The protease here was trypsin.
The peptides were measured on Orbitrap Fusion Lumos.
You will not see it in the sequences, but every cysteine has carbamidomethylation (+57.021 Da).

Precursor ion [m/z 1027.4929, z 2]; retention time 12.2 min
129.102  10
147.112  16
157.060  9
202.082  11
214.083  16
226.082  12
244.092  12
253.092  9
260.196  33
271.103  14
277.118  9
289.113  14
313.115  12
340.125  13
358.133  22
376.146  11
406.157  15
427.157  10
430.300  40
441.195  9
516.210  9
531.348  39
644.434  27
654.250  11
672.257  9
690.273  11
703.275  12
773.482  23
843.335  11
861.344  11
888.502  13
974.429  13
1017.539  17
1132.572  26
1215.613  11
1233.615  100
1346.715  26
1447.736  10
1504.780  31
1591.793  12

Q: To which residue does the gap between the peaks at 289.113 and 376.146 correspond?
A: Subtraction gives 87.033, which matches the residue mass of serine (S) (87.032).

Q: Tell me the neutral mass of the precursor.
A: Multiplying (m/z − 1.00728) by 2 gives a neutral mass of 2052.971 Da.

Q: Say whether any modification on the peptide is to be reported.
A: None to report.

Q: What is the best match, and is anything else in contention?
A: SSGGSSSGTITDEDELTGILK
Estimated confidence: 99%
Lower-ranked matches: none close

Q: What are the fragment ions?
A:
* 129.102 = y1-H2O
* 147.112 = y1
* 157.060 = b2-H2O
* 202.082 = SGG internal
* 214.083 = b3-H2O
* 260.196 = y2
* 271.103 = b4-H2O
* 289.113 = b4
* 358.133 = b5-H2O
* 376.146 = b5
* 430.300 = y4
* 531.348 = y5
* 644.434 = y6
* 690.273 = b9-H2O
* 773.482 = y7
* 888.502 = y8
* 1017.539 = y9
* 1132.572 = y10
* 1215.613 = y11-H2O
* 1233.615 = y11
* 1346.715 = y12
* 1447.736 = y13
* 1504.780 = y14
* 1591.793 = y15

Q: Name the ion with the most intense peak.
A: mz=1233.615; ion=y11; description=the last 11 residues (TDEDELTGILK), charge 1+

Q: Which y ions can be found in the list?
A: y1, y2, y4, y5, y6, y7, y8, y9, y10, y11, y12, y13, y14 and y15.

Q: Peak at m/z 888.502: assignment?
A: m/z 888.502 = y8; the last 8 residues (DELTGILK), charge 1+.

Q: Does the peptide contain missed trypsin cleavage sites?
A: None present.